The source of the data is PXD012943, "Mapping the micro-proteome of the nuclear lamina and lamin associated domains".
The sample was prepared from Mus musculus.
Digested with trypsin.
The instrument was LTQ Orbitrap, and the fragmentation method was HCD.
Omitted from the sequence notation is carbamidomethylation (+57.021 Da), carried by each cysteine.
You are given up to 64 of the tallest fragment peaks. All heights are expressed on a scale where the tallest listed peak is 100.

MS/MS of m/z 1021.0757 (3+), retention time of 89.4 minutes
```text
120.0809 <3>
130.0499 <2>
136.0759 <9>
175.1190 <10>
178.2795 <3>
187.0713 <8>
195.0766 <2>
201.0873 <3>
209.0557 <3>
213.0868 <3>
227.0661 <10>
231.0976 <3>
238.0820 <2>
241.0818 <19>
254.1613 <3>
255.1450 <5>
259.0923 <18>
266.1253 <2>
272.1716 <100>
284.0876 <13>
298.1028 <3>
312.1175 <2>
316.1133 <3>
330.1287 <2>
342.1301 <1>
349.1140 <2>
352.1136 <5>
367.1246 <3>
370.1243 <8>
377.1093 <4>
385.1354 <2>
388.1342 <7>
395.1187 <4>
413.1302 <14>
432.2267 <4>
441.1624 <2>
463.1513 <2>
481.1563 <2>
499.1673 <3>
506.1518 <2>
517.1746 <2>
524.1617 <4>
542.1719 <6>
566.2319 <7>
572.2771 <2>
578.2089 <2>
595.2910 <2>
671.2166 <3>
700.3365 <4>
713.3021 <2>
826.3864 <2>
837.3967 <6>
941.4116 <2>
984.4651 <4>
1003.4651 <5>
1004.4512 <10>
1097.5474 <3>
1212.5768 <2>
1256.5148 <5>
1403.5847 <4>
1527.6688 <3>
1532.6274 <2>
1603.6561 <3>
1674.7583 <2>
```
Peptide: EN(-nh3)GEEEEEEEAEFGEEDLFHQQGDPR (0.75)
Neutral mass: 3060.205 Da
Peaks accounted for: immonium F = 120.08, y1 = 175.12, internal GE = 187.07, internal EA = 201.09, b2-H2O = 209.06, internal DP = 213.09, b2 = 227.07, internal EE-CO = 231.10, internal EE-H2O = 241.08, y2-H2O = 254.16, y2-NH3 = 255.15, internal EE = 259.09, internal HQ = 266.13, y2 = 272.17, b3 = 284.09, internal GEE-H2O = 298.10, internal EEA-H2O = 312.12, internal GEE = 316.11, internal EEA = 330.13, internal EEE-H2O = 370.12, a4 = 385.14, internal EEE = 388.13, b4-H2O = 395.12, b4 = 413.13, internal EEEE = 517.17, b5-H2O = 524.16, b5 = 542.17, y5 = 572.28, b6 = 671.22, y6 = 700.34, y7 = 837.40, y8 = 984.47, y9 = 1097.55, y10 = 1212.58, y13 = 1527.67, y14 = 1674.76